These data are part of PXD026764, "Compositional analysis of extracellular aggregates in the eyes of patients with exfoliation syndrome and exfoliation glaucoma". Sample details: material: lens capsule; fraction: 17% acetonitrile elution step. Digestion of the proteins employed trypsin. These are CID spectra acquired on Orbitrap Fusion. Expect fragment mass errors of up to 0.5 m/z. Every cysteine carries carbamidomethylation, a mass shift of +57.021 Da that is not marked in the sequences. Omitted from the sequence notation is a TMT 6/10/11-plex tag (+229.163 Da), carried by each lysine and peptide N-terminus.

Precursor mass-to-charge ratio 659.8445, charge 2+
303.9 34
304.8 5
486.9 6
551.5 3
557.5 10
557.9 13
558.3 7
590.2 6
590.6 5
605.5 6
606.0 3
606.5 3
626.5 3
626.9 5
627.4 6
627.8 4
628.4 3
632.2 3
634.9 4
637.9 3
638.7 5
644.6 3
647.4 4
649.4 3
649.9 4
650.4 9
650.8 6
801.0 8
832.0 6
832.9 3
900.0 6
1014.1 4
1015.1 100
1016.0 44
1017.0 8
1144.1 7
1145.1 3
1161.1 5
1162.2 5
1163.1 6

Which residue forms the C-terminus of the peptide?
R (arginine).

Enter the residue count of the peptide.
Its length is 11 residues.

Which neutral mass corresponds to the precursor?
By the relation M = (m/z − 1.00728) × 2, M is 1317.674 Da.

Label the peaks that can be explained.
303.9 [y2 +ER], 832.0 [y8], 486.9 [b3 +GAE], 557.9 [b4 +A], 801.0 [b7 +GSV], 900.0 [b8 +V], 1015.1 [b9 +D], 1144.1 [b10 +E], 1014.1 [y10-H2O], 650.4 [prec-H2O²⁺], 832.9 [y8 iso1], 1016.0 [b9 iso1], 1145.1 [b10 iso1]

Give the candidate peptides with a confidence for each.
- GAEAGSVVDER, 90%

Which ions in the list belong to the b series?
b3, b4, b7, b8, b9 and b10.

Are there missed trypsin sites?
Missed cleavages: none.

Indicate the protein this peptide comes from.
Ribitol 5-phosphate transferase FKRP (FKRP, Q9H9S5), residues 380 to 390.

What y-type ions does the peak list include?
y2 and y8.